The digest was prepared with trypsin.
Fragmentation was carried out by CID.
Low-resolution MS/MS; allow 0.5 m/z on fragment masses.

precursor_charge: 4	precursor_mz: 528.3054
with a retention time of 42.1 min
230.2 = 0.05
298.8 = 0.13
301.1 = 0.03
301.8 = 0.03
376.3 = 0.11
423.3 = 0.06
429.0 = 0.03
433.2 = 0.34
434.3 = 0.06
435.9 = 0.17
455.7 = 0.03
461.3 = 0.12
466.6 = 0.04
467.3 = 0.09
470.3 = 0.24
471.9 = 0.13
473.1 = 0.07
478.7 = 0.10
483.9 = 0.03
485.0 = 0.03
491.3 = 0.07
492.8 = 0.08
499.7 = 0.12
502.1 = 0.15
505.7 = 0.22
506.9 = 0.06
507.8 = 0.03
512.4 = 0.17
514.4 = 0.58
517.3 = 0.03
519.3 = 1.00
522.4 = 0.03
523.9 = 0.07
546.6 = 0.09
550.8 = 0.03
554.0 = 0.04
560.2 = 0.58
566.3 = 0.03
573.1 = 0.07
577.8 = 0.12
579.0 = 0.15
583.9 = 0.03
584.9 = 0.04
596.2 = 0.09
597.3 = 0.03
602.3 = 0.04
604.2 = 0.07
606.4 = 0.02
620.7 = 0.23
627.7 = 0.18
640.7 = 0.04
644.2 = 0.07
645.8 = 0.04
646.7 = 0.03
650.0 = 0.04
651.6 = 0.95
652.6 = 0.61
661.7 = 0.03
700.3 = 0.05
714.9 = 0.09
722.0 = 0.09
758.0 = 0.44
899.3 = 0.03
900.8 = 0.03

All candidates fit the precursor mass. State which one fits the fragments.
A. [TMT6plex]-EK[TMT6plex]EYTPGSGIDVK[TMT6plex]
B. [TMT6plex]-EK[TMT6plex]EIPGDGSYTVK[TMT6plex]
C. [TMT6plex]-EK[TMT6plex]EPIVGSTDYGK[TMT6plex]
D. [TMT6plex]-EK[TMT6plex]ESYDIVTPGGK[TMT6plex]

C

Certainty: 99%
What each peak is:
- 519.3: y8-H2O++ or b5-H2O++
- 758.0: b10++
- 433.2: y2+
- 471.9: b4++
- 298.8: y3++
- 577.8: b6++
- 376.3: y1+
- 478.7: y7++
- 596.2: y3+
- 434.3: y2+ M+1
- 700.3: b9++
- 650.0: b8++
- 899.3: y6+
- 597.3: y3+ M+1
- 606.4: b7++